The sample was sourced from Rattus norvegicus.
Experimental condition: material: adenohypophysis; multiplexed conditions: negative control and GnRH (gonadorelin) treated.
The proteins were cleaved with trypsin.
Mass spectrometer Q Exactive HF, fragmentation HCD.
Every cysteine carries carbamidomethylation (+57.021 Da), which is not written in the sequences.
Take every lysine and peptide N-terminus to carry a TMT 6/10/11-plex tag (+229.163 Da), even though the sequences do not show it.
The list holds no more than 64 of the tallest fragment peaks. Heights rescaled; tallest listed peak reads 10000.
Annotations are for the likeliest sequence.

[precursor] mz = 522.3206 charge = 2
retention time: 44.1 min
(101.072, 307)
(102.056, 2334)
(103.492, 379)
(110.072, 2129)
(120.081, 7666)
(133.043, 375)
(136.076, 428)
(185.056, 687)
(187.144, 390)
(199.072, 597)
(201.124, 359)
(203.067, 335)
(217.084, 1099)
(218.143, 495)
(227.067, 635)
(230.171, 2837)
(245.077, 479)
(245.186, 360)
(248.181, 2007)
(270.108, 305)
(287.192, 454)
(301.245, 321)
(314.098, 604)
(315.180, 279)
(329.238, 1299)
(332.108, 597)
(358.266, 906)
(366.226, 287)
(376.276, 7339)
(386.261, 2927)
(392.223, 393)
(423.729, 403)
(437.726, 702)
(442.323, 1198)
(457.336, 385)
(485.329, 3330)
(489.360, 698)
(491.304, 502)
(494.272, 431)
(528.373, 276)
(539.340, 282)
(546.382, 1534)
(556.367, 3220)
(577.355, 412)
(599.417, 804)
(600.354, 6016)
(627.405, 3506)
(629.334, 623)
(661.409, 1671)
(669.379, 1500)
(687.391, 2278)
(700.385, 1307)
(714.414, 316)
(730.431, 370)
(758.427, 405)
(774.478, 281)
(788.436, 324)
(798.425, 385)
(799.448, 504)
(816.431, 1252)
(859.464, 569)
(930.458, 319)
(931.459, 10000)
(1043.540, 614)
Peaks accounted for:
- 230.171: whole tag
- 102.056: imm. E
- 700.385: b5
- 629.334: b4
- 799.448: b6
- 245.186: y2
- 101.072: imm. Q
Leading candidate: EAAQAVLL
Confidence: very likely, 90%
Modifications: only the fixed ones; Molecular formula: C44[13C]4H83N10[15N]O14; Monoisotopic mass: 1042.6226 Da; Mass error: +3.9 ppm; Share of listed intensity explained: 10%; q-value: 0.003; Organism: Rattus norvegicus; Observed mass: 1042.627 Da